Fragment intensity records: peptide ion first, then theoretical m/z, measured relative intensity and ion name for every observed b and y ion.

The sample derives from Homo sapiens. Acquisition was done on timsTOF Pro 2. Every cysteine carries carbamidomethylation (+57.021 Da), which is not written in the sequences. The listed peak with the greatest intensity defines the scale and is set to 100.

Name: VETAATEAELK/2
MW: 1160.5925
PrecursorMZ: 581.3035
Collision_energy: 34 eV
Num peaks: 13
229.12 52 b(2)
330.17 87 b(3)
389.24 68 y(3)
401.20 44 b(4)
460.28 48 y(4)
573.29 90 b(6)
589.32 59 y(5)
690.37 42 y(6)
761.40 55 y(7)
832.44 29 y(8)
933.49 100 y(9)
1015.49 26 b(10)
1062.53 56 y(10)

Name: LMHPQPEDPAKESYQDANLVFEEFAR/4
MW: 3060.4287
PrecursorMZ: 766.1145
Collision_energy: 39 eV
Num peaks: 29
382.19 17 b(3)
393.22 28 y(3)
474.72 23 b(8)^2+
522.27 52 y(4)
523.24 32 b(9)^2+
607.30 18 b(5)
651.31 32 y(5)
687.33 23 b(12)^2+
798.38 100 y(6)
801.38 7 y(13)^2+
833.40 13 b(7)
844.90 23 y(14)^2+
876.41 27 b(15)^2+
897.45 31 y(7)
909.42 28 y(15)^2+
933.92 22 b(16)^2+
948.42 23 b(8)
969.44 26 b(17)^2+
1010.53 17 y(8)
1026.46 28 b(18)^2+
1045.48 24 b(9)
1083.00 20 b(19)^2+
1116.51 27 b(10)
1124.57 27 y(9)
1132.54 13 b(20)^2+
1195.61 14 y(10)
1244.61 11 b(11)
1310.64 18 y(11)
1623.75 7 b(14)

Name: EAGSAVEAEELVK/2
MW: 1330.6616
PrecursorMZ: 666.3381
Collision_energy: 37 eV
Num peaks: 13
345.14 39 b(4)
416.18 72 b(5)
488.31 28 y(4)
515.25 54 b(6)
617.35 19 y(5)
644.29 70 b(7)
688.39 100 y(6)
715.33 33 b(8)
817.43 68 y(7)
916.50 14 y(8)
987.54 8 y(9)
1074.57 6 y(10)
1131.59 32 y(11)

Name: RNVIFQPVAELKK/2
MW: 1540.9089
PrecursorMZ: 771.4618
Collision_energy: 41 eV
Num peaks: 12
388.29 61 y(3)
517.33 80 y(4)
588.37 100 y(5)
630.37 37 b(5)
758.43 97 b(6)
784.49 79 y(7)
912.55 53 y(8)
954.55 50 b(8)
1154.63 46 b(10)
1267.72 69 b(11)
1271.77 51 y(11)
1395.81 79 b(12)

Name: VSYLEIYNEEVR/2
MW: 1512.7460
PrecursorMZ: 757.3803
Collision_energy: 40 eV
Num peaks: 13
350.17 42 b(3)
403.23 67 y(3)
463.26 29 b(4)
532.27 53 y(4)
592.30 33 b(5)
646.32 49 y(5)
809.38 86 y(6)
868.45 33 b(7)
922.46 100 y(7)
1051.51 86 y(8)
1164.59 38 y(9)
1327.65 31 y(10)
1414.68 41 y(11)

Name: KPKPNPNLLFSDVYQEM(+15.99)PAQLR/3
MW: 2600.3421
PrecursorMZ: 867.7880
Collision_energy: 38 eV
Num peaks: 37
226.15 31 b(2)
288.20 55 y(2)
331.70 59 b(6)^2+
366.20 44 y(6)^2+
416.26 52 y(3)
487.30 36 y(4)
494.75 38 y(8)^2+
501.81 32 b(9)^2+
565.35 32 b(5)
575.34 61 b(10)^2+
576.28 81 y(9)^2+
584.35 100 y(5)
618.86 42 b(11)^2+
676.37 88 b(12)^2+
725.91 62 b(13)^2+
726.84 57 y(12)^2+
731.39 43 y(6)
800.38 35 y(13)^2+
807.44 46 b(14)^2+
860.43 46 y(7)
871.47 43 b(15)^2+
889.53 42 b(8)
935.99 56 b(16)^2+
988.49 6 y(8)
1002.61 45 b(9)
1009.51 40 b(17)^2+
1093.55 46 b(19)^2+
1149.68 43 b(10)
1151.55 34 y(9)
1157.58 26 b(20)^2+
1188.60 34 y(20)^2+
1236.71 29 b(11)
1250.62 33 y(10)
1351.74 15 b(12)
1365.65 7 y(11)
1450.81 41 b(13)
1452.68 19 y(12)

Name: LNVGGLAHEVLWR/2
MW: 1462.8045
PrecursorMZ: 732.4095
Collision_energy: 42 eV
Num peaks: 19
228.13 71 b(2)
361.20 50 y(2)
384.22 67 b(4)
441.25 54 b(5)
474.28 64 y(3)
554.33 9 b(6)
573.35 100 y(4)
625.37 82 b(7)
702.39 53 y(5)
762.43 61 b(8)
839.45 62 y(6)
891.47 40 b(9)
910.49 74 y(7)
990.54 57 b(10)
1023.57 54 y(8)
1080.59 26 y(9)
1137.62 62 y(10)
1236.68 57 y(11)
1350.73 21 y(12)

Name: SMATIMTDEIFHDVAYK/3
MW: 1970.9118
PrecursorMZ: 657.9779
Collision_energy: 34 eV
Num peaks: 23
219.08 100 b(2)
290.12 59 b(3)
366.69 45 y(6)^2+
391.16 45 b(4)
440.22 89 y(7)^2+
480.28 38 y(4)
561.28 54 y(9)^2+
595.31 30 y(5)
635.29 32 b(6)
669.32 86 y(11)^2+
732.37 44 y(6)
734.84 51 y(12)^2+
736.34 41 b(7)
791.38 56 y(13)^2+
841.91 38 y(14)^2+
877.43 88 y(15)^2+
879.44 82 y(7)
980.41 12 b(9)
992.52 41 y(8)
1121.56 27 y(9)
1236.59 26 y(10)
1337.64 47 y(11)
1468.68 41 y(12)

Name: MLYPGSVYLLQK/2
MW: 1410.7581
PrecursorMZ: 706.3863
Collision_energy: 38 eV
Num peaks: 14
245.13 41 b(2)
275.17 22 y(2)
388.26 25 y(3)
408.20 22 b(3)
501.34 27 y(4)
505.25 18 b(4)
562.27 20 b(5)
649.30 18 b(6)
664.40 20 y(5)
763.47 10 y(6)
850.50 14 y(7)
907.52 28 y(8)
1004.58 100 y(9)
1167.64 17 y(10)

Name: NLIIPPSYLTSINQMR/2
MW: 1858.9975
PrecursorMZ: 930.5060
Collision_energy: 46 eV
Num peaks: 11
228.13 33 b(2)
341.22 100 b(3)
454.30 25 b(4)
551.36 37 b(5)
849.42 49 y(7)
898.50 42 b(8)
962.51 7 y(8)
1125.57 18 y(9)
1309.66 26 y(11)
1406.71 85 y(12)
1519.79 25 y(13)

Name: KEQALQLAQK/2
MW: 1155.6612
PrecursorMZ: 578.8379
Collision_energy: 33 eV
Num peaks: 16
258.14 27 b(2)
275.17 49 y(2)
346.21 37 y(3)
386.20 51 b(3)
457.24 31 b(4)
459.29 47 y(4)
570.32 96 b(5)
587.35 30 y(5)
698.38 86 b(6)
700.44 59 y(6)
771.47 34 y(7)
811.47 72 b(7)
882.50 100 b(8)
899.53 77 y(8)
1010.56 27 b(9)
1028.57 43 y(9)

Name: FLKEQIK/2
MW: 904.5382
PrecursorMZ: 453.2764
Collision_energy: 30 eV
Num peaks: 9
260.20 58 y(2)
388.26 32 y(3)
389.25 32 b(3)
517.30 56 y(4)
518.30 74 b(4)
645.39 100 y(5)
646.36 25 b(5)
758.48 73 y(6)
759.44 29 b(6)

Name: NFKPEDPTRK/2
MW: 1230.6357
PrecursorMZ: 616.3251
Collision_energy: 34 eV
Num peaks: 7
501.31 47 y(4)
616.31 50 b(5)
616.34 34 y(5)
731.34 58 b(6)
745.38 26 y(6)
842.44 100 y(7)
970.53 19 y(8)

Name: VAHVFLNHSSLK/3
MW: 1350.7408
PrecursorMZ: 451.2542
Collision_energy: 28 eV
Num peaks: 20
260.20 26 y(2)
286.16 49 y(5)^2+
308.17 29 b(3)
347.23 17 y(3)
407.24 100 b(4)
434.26 16 y(4)
473.26 44 y(8)^2+
503.27 31 b(9)^2+
522.80 26 y(9)^2+
554.31 26 b(5)
571.32 15 y(5)
591.32 15 y(10)^2+
603.32 40 b(11)^2+
667.39 17 b(6)
685.36 38 y(6)
781.44 36 b(7)
798.45 34 y(7)
945.52 40 y(8)
1044.58 9 y(9)
1092.56 13 b(10)